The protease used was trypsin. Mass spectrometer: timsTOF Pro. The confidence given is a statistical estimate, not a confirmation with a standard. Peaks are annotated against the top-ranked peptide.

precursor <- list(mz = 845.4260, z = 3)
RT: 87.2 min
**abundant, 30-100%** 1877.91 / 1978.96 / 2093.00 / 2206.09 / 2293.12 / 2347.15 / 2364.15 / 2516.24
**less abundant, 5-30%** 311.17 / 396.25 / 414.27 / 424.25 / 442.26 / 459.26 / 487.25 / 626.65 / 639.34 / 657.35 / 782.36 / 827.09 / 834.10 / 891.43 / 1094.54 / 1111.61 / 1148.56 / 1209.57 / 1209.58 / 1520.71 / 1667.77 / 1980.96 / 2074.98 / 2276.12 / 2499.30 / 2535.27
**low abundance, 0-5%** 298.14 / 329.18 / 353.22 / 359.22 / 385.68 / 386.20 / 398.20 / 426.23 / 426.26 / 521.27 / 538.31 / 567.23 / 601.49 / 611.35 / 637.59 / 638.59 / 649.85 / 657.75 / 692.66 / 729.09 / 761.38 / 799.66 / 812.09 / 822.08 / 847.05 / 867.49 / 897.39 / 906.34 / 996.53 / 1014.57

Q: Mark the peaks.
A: y6 (782.36) | y7 +D (897.39) | y10 +PSK (1209.57) | y13 +PVD (1520.71) | y14 +F (1667.77) | y16 +PL (1877.91) | y17 +T (1978.96) | y18 +N (2093.00) | y19 +L (2206.09) | y20 +S (2293.12) | y21 +A (2364.15) | b4 (329.18) | b5 +L (442.26) | b7 +NT (657.35) | b9 +PL (867.49) | b10 +F (1014.57) | b11 +P (1111.61) | y18-H2O (2074.98) | y19-H2O²⁺ (1094.54) | y20-NH3 (2276.12) | y21-NH3 (2347.15) | b4-H2O (311.17) | b5-H2O (424.25) | b6-H2O (538.31) | b7-H2O (639.34) | b10-H2O (996.53) | a5 (414.27) | int(ASLN) (386.20) | int(LNTP) (426.23) | int(TPLF) (459.26)

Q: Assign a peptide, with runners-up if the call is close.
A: AVASLNTPLFPVDPSKDPMEFMK (99%)

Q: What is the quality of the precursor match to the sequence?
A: Error in ppm: -1.4 (calculated m/z 845.4272).

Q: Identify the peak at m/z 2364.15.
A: The peak at m/z 2364.15 is the ion y21, which here means the last 21 residues (ASLNTPLFPVDPSKDPMEFMK), charge 1+.

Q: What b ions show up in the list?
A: b4, b5, b7, b9, b10 and b11.

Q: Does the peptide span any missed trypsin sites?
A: 1 altogether: after K16.